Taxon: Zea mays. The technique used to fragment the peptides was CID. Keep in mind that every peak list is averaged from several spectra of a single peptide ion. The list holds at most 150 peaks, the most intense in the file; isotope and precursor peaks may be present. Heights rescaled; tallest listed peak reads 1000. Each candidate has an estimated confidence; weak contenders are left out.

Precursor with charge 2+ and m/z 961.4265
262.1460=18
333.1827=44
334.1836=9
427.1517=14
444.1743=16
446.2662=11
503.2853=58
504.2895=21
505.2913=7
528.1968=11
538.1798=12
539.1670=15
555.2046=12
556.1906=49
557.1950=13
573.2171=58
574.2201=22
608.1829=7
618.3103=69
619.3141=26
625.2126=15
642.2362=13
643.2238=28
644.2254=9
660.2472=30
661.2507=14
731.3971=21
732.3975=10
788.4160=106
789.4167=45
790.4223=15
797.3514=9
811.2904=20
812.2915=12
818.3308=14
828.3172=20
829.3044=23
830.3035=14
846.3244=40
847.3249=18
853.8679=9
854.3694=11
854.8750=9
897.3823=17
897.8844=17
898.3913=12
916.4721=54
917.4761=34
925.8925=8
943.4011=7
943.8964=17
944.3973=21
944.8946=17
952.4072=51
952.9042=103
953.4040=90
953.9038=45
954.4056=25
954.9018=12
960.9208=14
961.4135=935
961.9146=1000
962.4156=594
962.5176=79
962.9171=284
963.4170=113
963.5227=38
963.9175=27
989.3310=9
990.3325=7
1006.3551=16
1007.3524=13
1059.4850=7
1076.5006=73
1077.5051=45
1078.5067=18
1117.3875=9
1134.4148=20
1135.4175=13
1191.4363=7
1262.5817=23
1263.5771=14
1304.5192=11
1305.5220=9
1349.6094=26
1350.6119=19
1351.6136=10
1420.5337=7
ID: AGSNNESWC[Carbamidomethyl]QGLDGLASR (near certain, 99%)
Modifications: carbamidomethylation on C9
Molecular formula: C77H120N26O30S
Calculated mass: 1920.8384 Da
Intensity explained: 91%
Annotation: y2 = 262.1460, y3 = 333.1827, y4 = 446.2662, y5 = 503.2853, y6 = 618.3103, y7 = 731.3971, y8 = 788.4160, y9 = 916.4721, y10 = 1076.5006, y11 = 1262.5817, y12 = 1349.6094, y15^2 = 853.8679, y16^2 = 897.3823, y17^2 = 925.8925, b5 = 444.1743, b6 = 573.2171, b7 = 660.2472, b8 = 846.3244, b9 = 1006.3551, b10 = 1134.4148, b11 = 1191.4363, b12 = 1304.5192, y10-NH3 = 1059.4850, b5-NH3 = 427.1517, b6-H2O = 555.2046, b6-NH3 = 556.1906, b7-H2O = 642.2362, b7-NH3 = 643.2238, b8-H2O = 828.3172, b8-NH3 = 829.3044, b9-NH3 = 989.3310, b10-NH3 = 1117.3875, a8 = 818.3308, parent-H2O^2 = 952.4072, parent-NH3^2 = 952.9042, parent^2 = 961.4135, y3 isotope = 334.1836, y5 isotope = 504.2895, y5 2nd isotope = 505.2913, b6-NH3 isotope = 557.1950, b6 isotope = 574.2201, y6 isotope = 619.3141, b7-NH3 isotope = 644.2254, b7 isotope = 661.2507, y7 isotope = 732.3975, y8 isotope = 789.4167, y8 2nd isotope = 790.4223, b8-NH3 isotope = 830.3035, b8 isotope = 847.3249, y15^2 isotope = 854.3694, y15^2 2nd isotope = 854.8750, y16^2 isotope = 897.8844, y16^2 2nd isotope = 898.3913, y9 isotope = 917.4761, parent-NH3^2 isotope = 953.4040, parent-NH3^2 2nd isotope = 953.9038, parent-NH3^2 3rd isotope = 954.4056, parent^2 isotope = 961.9146, parent^2 2nd isotope = 962.4156, parent^2 3rd isotope = 962.9171, b9-NH3 isotope = 990.3325, b9 isotope = 1007.3524, y10 isotope = 1077.5051, y10 2nd isotope = 1078.5067, b10 isotope = 1135.4175, y11 isotope = 1263.5771, b12 isotope = 1305.5220, y12 isotope = 1350.6119, y12 2nd isotope = 1351.6136